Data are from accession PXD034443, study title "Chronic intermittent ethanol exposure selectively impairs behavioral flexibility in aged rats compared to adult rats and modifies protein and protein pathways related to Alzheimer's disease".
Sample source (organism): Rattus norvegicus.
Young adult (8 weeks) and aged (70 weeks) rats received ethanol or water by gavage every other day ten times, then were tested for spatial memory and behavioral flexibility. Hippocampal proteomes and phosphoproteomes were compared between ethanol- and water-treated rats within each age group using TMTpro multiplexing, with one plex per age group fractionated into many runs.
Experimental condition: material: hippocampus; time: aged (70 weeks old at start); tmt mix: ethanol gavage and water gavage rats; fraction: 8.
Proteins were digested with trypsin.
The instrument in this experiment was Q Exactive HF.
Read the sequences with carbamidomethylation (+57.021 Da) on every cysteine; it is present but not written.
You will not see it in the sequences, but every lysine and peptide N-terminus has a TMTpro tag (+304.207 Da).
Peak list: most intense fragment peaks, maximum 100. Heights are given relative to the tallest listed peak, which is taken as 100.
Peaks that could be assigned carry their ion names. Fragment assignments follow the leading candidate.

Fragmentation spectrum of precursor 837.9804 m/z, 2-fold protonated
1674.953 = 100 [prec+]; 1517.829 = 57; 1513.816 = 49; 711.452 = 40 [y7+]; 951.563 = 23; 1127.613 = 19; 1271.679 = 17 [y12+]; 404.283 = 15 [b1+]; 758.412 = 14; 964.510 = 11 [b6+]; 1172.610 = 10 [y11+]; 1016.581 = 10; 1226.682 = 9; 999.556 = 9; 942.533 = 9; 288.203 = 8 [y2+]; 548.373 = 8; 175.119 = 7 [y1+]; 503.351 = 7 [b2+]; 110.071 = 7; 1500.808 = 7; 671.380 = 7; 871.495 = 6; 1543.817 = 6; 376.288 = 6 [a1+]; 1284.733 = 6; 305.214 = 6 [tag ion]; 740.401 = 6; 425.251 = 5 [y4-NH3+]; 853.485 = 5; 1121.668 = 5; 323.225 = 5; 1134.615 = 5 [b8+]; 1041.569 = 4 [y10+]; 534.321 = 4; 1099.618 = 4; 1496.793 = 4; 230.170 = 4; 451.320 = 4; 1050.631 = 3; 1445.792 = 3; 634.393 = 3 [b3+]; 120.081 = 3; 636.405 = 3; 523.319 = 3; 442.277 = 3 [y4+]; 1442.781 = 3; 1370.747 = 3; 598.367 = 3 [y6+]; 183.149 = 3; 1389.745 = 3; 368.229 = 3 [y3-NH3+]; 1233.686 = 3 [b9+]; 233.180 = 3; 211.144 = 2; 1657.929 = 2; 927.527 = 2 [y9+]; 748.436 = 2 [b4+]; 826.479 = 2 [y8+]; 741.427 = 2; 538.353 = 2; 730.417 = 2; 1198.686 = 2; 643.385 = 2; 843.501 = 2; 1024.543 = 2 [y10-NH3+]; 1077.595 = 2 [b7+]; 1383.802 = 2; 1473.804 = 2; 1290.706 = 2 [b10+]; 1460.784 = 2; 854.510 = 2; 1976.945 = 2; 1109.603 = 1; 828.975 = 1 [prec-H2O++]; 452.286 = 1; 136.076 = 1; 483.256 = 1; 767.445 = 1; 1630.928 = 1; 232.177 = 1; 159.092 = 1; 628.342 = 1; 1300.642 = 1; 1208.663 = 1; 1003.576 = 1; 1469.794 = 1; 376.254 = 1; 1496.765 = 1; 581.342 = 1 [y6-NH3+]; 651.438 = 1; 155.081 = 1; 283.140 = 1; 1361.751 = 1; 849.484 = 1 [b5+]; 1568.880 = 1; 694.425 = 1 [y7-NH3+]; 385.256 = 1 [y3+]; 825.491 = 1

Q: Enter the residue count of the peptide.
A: 13 amino acid residues.

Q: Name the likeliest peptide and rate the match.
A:
#1 VVMNTDLGVGPIR (99%)

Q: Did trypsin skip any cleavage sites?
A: Missed sites: 0.